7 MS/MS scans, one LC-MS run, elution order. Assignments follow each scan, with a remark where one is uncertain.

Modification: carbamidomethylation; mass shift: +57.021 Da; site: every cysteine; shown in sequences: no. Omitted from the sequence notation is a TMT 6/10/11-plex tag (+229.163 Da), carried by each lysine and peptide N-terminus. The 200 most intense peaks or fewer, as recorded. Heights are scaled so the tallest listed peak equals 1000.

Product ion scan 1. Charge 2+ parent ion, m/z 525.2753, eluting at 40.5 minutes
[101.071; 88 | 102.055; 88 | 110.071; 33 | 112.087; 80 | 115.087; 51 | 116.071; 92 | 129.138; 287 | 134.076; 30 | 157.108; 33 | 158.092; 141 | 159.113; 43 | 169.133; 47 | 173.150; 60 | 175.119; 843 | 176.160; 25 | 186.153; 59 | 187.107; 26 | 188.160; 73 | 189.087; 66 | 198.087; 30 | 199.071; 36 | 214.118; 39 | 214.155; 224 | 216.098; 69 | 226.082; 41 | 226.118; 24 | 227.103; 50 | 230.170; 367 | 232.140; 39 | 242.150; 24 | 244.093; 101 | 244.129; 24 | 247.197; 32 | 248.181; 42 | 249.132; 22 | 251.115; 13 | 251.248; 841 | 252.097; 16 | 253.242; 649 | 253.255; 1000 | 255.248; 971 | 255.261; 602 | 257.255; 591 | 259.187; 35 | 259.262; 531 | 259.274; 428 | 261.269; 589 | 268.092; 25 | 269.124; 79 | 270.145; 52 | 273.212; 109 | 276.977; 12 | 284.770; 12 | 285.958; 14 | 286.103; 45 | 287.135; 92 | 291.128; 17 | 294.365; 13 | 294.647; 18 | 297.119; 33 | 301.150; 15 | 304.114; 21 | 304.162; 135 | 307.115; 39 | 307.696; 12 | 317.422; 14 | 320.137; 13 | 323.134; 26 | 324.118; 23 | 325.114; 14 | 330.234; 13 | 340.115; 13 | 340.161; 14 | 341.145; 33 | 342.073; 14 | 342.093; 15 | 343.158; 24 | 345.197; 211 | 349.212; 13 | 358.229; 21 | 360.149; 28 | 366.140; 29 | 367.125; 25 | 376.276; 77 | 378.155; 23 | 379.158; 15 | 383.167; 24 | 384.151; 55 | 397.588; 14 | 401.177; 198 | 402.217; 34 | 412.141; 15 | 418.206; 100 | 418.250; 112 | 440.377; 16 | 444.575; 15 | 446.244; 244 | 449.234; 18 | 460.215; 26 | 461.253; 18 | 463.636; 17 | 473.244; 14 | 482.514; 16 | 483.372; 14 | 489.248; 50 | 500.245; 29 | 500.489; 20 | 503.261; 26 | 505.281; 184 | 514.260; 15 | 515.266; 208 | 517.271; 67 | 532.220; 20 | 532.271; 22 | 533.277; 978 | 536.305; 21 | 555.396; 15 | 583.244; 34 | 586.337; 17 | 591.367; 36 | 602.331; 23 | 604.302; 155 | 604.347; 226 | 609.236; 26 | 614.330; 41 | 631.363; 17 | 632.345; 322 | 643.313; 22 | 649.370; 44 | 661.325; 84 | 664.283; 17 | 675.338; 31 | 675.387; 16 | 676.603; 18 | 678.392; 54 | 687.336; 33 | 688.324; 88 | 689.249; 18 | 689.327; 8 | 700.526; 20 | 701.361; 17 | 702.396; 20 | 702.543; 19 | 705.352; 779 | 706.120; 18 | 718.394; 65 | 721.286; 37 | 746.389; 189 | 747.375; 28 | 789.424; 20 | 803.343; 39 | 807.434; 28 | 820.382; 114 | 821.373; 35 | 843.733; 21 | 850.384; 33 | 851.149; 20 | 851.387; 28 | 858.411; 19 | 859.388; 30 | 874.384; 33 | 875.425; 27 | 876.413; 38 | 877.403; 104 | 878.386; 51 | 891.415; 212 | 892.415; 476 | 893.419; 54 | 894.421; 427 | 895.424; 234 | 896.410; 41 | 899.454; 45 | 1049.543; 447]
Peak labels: y1 +R = 175.119, y2 +E = 304.162, y3 +N = 418.206, y4 +V = 517.271, y5 +S = 604.302, y6 +T = 705.352, b1 +D = 345.197, b2 +T = 446.244, b3 +S = 533.277, b4 +V = 632.345, b5 +N = 746.389, b6 +E = 875.425, y1-H2O = 157.108, y1-NH3 = 158.092, y2-NH3 = 287.135, y3-NH3 = 401.177, y4-NH3 = 500.245, y6-H2O = 687.336, y6-NH3 = 688.324, b3-H2O = 515.266, b4-H2O = 614.330, b6-NH3 = 858.411, a2 = 418.250, a3 = 505.281, a4 = 604.347, a5 = 718.394, precursor = 1049.543, SVN internal = 301.150, imm(E) = 102.055, imm(R-NH3) = 112.087, whole tag = 230.170, reporter = 129.138, y6-NH3 isotope = 689.327
What it could be: {"DTSVNER": 0.95}
PTMs: only the fixed ones
Mass error: +0.8 ppm
Share of listed intensity explained: 36%
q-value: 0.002
From protein: Actin-modulator (MGAL_10B002664, A0A8B6D0L8)

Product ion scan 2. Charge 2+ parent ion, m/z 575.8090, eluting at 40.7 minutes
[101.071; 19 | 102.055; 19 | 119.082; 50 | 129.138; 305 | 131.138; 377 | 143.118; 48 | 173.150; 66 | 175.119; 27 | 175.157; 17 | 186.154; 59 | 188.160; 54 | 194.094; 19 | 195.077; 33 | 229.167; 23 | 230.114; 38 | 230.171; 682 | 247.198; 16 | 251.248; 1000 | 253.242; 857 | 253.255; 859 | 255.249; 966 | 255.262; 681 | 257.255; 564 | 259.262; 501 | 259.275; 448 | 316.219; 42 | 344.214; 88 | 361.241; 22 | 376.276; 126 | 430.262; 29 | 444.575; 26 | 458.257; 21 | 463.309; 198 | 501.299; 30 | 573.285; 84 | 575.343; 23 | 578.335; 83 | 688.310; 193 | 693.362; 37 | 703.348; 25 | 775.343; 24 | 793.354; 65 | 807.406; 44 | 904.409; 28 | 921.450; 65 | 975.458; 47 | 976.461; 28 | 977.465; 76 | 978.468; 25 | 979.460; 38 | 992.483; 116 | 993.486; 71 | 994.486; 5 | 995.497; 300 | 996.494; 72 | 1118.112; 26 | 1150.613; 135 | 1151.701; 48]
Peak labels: y1 +K = 376.276, y2 +S = 463.309, y3 +D = 578.335, y5 +DN = 807.406, b2 +GG = 344.214, b4 +DN = 573.285, b5 +D = 688.310, b6 +S = 775.343, a2 = 316.219, precursor = 1150.613, whole tag = 230.171, reporter = 129.138, reporter = 131.138
What it could be: {"GGDNDSK": 0.30, "GGNDDSK": 0.10, "none of these": 0.60}
The peaks leave doubt about the order of one residue pair.

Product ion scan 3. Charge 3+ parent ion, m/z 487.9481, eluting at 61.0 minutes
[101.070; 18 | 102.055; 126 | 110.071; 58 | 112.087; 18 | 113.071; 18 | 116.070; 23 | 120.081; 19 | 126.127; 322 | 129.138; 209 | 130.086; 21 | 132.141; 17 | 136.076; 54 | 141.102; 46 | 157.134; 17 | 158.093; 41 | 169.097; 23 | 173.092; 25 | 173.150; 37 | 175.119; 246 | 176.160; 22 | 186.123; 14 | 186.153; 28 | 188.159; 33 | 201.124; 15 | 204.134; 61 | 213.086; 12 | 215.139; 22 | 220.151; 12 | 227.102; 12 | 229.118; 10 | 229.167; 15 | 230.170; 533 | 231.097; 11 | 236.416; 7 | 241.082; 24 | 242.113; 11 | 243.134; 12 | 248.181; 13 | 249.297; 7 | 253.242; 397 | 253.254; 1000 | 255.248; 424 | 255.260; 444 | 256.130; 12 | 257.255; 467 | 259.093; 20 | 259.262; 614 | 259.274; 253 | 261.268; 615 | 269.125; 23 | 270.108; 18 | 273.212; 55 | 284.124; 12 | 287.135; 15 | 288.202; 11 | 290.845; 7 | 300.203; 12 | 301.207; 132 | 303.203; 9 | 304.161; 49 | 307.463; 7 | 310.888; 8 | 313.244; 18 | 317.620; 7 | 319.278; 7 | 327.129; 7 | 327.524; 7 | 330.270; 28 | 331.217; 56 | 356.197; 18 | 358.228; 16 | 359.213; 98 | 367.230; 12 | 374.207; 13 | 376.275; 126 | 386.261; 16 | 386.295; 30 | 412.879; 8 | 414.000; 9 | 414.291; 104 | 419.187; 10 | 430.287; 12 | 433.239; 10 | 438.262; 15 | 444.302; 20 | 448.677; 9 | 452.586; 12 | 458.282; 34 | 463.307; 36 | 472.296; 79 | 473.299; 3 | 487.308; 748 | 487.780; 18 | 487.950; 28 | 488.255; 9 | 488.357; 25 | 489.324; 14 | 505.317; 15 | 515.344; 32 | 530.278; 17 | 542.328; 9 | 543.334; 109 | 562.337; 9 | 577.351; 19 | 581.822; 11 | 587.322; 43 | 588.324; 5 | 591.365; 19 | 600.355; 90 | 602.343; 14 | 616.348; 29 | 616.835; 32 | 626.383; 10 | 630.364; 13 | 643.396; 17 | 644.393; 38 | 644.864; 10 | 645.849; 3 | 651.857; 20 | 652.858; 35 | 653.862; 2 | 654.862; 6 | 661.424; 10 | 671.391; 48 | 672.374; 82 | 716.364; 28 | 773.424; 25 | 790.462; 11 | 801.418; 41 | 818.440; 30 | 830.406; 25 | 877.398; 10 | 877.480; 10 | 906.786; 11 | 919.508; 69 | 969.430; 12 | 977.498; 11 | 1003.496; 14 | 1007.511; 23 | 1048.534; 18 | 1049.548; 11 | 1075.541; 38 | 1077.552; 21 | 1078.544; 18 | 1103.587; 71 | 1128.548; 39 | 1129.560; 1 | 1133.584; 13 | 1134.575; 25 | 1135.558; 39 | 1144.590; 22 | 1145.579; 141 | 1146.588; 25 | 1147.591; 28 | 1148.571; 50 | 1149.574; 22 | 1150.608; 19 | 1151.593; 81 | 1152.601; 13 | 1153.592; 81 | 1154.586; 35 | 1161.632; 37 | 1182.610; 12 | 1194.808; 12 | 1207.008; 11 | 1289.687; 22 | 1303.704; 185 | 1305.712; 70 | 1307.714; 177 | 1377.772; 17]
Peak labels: y1 +R = 175.119, y2 +E = 304.161, y3 +K = 661.424, y3^2 = 331.217, y4 +E = 790.462, y5 +E = 919.508, y7 +LE = 1161.632, b1 +A = 301.207, b2 +L = 414.291, b3 +E = 543.334, b4 +E = 672.374, b5 +E = 801.418, y1-NH3 = 158.093, y2-NH3 = 287.135, y3-NH3 = 644.393, a1 = 273.212, a2 = 386.295, a3 = 515.344, a5 = 773.424, precursor^3 = 487.950, imm(E) = 102.055, imm(R-NH3) = 112.087, whole tag = 230.170, reporter = 126.127, reporter = 129.138
What it could be: {"ALEEEKER": 0.90}
PTMs: only the fixed ones
Mass error: -1.1 ppm
Share of listed intensity explained: 22%
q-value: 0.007
From protein: Cancer susceptibility candidate protein 1 (MGAL_10B002333, A0A8B6E1P8)

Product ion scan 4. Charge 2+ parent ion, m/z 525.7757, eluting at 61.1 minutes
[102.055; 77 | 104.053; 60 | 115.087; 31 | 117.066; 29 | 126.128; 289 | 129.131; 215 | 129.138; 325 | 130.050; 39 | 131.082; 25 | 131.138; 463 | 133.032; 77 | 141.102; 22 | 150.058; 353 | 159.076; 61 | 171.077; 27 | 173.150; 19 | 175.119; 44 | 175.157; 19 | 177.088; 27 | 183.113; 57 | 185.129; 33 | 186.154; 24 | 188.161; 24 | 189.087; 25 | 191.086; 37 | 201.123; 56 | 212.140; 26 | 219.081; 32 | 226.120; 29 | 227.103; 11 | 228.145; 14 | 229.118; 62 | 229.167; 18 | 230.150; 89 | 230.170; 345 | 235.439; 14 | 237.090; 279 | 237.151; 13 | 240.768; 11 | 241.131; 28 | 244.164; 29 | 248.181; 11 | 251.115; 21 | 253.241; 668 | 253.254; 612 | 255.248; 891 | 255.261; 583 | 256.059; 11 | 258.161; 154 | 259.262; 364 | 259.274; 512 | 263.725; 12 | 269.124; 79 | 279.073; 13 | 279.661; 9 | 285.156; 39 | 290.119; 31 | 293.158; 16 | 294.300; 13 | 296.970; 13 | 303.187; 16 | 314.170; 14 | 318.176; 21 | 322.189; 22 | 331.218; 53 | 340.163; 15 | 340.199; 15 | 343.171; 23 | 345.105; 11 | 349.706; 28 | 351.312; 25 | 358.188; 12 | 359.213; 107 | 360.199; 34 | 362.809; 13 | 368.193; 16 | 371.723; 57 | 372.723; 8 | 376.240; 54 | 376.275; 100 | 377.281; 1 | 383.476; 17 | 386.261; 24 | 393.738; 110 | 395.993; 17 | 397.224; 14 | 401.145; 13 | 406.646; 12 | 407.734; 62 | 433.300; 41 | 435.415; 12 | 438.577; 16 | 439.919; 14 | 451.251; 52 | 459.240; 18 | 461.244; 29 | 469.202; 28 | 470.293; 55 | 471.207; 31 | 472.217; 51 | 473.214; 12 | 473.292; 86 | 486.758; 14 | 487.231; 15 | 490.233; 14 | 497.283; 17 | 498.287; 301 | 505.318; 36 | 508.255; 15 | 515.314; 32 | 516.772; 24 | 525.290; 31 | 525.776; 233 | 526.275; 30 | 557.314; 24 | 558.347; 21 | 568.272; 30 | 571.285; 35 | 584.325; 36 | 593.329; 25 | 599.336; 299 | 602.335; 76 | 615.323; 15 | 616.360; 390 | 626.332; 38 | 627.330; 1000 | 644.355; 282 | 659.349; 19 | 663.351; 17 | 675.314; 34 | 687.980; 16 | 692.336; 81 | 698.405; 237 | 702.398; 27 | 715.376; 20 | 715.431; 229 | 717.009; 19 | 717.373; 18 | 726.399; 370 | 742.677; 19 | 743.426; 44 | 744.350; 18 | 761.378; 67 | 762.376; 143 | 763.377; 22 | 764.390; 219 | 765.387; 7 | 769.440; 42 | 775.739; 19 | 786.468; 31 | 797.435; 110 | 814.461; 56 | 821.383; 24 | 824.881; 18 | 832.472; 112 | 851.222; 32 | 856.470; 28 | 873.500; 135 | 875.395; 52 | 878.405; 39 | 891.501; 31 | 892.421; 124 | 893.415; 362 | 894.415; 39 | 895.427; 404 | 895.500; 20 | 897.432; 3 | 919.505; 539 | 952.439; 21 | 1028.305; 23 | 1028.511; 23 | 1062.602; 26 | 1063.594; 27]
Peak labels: y1 +M = 150.058, y2 +S = 237.090, y6 = 692.336, b1 +E = 359.213, b2 +R = 515.314, b3 +E = 644.355, b4 +V = 743.426, b5 +A = 814.461, b5^2 = 407.734, b6^2 +S = 451.251, y2-H2O = 219.081, y3-H2O = 290.119, y6-NH3 = 675.314, b2-NH3 = 498.287, b3-NH3 = 627.330, b4-NH3 = 726.399, b5-NH3 = 797.435, a1 = 331.218, a3 = 616.360, a4 = 715.431, a5 = 786.468, precursor-H2O^2 = 516.772, precursor^2 = 525.776, imm(E) = 102.055, imm(M) = 104.053, whole tag = 230.170, reporter = 126.128, reporter = 129.131, reporter = 129.138, reporter = 131.138, precursor^2 isotope = 526.275
What it could be: {"EREVASM": 0.60, "none of these": 0.40}

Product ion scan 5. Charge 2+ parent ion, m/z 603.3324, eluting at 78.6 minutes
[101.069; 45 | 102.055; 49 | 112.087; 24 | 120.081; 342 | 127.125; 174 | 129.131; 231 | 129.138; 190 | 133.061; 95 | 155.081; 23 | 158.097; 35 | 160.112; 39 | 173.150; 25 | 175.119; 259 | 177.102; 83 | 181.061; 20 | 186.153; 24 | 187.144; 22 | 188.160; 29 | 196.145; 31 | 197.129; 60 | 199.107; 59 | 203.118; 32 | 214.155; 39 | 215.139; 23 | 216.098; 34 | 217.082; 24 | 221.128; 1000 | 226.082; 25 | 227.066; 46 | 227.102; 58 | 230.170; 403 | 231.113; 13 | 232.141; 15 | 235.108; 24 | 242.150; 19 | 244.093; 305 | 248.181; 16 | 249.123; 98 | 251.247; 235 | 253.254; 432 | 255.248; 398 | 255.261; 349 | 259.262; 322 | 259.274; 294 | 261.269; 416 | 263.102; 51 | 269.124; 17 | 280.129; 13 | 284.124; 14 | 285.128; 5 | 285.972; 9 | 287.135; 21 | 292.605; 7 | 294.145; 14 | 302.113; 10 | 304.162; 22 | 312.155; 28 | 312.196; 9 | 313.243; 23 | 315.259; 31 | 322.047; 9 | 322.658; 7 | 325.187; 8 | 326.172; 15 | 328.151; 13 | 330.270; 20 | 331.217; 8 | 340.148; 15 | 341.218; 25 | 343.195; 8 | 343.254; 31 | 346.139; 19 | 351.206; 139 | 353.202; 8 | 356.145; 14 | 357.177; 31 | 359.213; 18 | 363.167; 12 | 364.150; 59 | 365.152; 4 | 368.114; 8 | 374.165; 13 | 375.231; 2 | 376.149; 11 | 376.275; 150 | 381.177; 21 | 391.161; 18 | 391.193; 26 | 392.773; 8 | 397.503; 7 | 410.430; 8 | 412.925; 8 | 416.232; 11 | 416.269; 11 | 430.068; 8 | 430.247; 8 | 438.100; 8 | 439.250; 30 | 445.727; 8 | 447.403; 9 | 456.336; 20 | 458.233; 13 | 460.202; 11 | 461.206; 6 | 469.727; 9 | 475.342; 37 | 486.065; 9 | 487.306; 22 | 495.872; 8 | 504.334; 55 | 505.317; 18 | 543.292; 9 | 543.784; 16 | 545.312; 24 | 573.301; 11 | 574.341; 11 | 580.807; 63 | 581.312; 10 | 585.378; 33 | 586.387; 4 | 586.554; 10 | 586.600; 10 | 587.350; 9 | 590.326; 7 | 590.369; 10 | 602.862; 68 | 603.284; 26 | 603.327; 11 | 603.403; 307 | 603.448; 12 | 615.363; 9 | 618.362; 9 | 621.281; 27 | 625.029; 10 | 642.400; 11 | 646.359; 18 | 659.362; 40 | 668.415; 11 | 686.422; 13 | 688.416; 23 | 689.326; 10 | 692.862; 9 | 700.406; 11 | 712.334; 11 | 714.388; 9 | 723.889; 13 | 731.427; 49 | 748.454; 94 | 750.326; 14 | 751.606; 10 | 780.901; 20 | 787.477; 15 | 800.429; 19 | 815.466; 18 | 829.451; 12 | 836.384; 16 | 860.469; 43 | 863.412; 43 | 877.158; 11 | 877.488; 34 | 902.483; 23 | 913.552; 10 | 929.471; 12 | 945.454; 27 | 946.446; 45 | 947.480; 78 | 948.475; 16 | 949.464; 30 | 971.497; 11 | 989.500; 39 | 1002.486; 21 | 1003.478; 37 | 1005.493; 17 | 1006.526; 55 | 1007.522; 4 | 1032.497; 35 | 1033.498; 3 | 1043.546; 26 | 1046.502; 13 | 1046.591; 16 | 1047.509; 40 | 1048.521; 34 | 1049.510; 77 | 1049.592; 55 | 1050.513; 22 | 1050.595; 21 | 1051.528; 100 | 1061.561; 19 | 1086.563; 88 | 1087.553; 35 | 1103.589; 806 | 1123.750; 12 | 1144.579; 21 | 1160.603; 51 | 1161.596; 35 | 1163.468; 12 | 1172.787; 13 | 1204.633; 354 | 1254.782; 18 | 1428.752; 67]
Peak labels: y1 +R = 175.119, y2 +E = 304.162, y3 +S = 391.193, y5 +TE = 621.281, y6 +E = 750.326, y7 +I = 863.412, b1 +L = 343.254, b2 +I = 456.336, b3 +E = 585.378, b4 +T = 686.422, b5 +E = 815.466, y2-NH3 = 287.135, y3-NH3 = 374.165, b4-H2O = 668.415, a1 = 315.259, a5 = 787.477, precursor^2 = 603.327, imm(E) = 102.055, imm(R-NH3) = 112.087, whole tag = 230.170, reporter = 127.125, reporter = 129.131, reporter = 129.138, b3 isotope = 586.387
What it could be: {"LIETESER": 0.65, "none of these": 0.35}

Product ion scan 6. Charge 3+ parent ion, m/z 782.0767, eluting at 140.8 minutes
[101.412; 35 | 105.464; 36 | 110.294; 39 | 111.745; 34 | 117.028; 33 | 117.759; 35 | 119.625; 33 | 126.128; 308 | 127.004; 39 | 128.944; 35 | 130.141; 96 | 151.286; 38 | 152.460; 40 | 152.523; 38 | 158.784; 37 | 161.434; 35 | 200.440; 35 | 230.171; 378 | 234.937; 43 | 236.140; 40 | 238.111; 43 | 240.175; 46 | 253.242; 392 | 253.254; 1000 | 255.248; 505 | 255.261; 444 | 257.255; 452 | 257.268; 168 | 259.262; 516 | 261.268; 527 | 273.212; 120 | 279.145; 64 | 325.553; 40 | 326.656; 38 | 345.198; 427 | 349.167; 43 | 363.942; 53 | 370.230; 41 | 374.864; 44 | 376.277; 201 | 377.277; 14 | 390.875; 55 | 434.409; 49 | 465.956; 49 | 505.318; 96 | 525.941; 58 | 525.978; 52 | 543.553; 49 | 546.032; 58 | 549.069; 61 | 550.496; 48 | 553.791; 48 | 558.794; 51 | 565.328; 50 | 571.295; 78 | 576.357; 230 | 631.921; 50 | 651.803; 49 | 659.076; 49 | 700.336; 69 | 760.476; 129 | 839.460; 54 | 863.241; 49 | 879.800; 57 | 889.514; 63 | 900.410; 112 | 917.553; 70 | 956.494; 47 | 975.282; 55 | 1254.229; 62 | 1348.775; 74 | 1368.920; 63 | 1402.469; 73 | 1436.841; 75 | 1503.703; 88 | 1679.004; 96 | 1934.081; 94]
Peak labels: no assignments
What it could be: unassigned

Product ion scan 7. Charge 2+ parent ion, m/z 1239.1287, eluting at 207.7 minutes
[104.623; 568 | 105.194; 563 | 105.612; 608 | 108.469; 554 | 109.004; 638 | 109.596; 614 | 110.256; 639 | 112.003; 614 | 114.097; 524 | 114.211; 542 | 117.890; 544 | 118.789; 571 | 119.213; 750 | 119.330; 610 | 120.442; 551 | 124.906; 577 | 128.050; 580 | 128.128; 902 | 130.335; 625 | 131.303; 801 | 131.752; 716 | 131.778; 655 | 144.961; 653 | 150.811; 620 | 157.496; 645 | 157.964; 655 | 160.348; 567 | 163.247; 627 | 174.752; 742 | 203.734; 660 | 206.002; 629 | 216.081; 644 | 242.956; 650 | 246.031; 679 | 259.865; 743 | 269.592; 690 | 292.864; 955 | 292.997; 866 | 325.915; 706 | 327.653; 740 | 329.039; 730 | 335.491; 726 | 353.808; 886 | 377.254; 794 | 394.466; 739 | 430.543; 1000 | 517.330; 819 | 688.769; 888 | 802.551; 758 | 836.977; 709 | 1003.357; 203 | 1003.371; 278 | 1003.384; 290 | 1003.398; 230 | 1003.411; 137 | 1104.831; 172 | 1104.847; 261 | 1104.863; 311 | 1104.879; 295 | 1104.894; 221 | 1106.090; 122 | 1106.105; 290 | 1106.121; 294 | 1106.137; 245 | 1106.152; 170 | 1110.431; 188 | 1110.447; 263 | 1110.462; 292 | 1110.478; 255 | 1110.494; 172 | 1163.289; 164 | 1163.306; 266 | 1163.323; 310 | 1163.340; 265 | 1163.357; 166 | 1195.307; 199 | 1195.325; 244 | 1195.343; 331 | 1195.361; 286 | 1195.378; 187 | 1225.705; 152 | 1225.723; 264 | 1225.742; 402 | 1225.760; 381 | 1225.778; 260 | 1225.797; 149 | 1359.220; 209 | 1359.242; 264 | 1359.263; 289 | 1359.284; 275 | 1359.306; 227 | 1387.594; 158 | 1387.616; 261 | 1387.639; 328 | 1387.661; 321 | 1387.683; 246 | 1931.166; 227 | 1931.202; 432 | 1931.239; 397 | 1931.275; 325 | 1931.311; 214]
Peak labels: no assignments
What it could be: unidentified

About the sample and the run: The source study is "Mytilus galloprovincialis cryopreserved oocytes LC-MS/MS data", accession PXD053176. Species of origin: Mytilus galloprovincialis. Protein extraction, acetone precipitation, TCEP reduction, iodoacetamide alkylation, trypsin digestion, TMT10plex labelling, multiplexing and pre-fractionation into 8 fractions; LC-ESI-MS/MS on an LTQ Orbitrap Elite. The sample: material: oocytes; multiplexed conditions: seawater control, DMSO 1.5 M, ethylene glycol 1.5 M, each cryoprotectant with flash freezing or monitored slow freezing; fraction: 1. Digestion protease: trypsin. Measurements were performed with LTQ Orbitrap Elite as the instrument.